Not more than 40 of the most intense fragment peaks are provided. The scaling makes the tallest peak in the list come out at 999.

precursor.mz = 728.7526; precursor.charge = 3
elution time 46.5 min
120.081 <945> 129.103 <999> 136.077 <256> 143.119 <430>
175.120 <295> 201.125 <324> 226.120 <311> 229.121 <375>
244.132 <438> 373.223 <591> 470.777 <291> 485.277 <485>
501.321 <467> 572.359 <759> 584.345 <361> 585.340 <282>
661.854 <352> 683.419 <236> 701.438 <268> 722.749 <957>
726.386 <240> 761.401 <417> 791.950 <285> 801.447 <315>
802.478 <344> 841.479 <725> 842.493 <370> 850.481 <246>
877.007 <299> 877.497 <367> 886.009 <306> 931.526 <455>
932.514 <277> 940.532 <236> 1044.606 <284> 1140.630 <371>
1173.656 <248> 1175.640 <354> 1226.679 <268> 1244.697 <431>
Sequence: no reliable match
Neutral mass: 2183.236 Da

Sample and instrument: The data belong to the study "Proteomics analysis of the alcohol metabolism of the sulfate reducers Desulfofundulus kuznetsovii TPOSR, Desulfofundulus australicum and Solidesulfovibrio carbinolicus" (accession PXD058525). Experimental condition: material: cells; genotype: wild type; treatment: electron donor: methanol; dose: 20 mM; medium: sulfate basal medium with cobalt and vitamin B12; time: mid-exponential phase. The digest was prepared with trypsin. These are HCD spectra acquired on Orbitrap Exploris 480.